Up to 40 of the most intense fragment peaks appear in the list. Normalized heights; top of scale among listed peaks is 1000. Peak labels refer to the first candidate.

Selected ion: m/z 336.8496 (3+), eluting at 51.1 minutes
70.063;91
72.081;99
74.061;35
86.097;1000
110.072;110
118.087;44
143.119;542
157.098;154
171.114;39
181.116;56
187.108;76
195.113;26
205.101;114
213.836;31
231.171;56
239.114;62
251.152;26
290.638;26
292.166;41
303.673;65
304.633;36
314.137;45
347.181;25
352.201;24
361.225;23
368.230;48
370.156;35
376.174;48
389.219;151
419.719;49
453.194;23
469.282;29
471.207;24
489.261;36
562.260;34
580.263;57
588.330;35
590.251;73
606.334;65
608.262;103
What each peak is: 118.087 is y1 +V, 231.171 is y2 +I, 368.230 is y3 +H, 469.282 is y4 +T, 606.334 is y5 +H, 303.673 is y5(2+), 419.719 is y7(2+) +TM, 171.114 is b2 +GL, 588.330 is y5-H2O, 143.119 is a2, 239.114 is int. HT, 251.152 is int. HI, 352.201 is int. THI, 370.156 is int. TMH, 376.174 is int. HTH, 471.207 is int. TMHT, 489.261 is int. HTHI, 72.081 is V immonium, 74.061 is T immonium, 86.097 is L/I immonium, 110.072 is H immonium
Proposed peptides:
* GLTMHTHIV (almost certain)
PTMs: none
Elemental formula: C44H73N13O12S
Error: +4.7 ppm
Intensity explained: 68%
Bond coverage: 6 of 8
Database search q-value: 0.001
Species: Homo sapiens
Order taken from the database: G1-L2, T3-M4

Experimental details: The sample was obtained from Homo sapiens. Sample conditions: extract: MHC class I immunoprecipitated peptides. These are peptides measured without any protease digest. Instrument: orbitrap.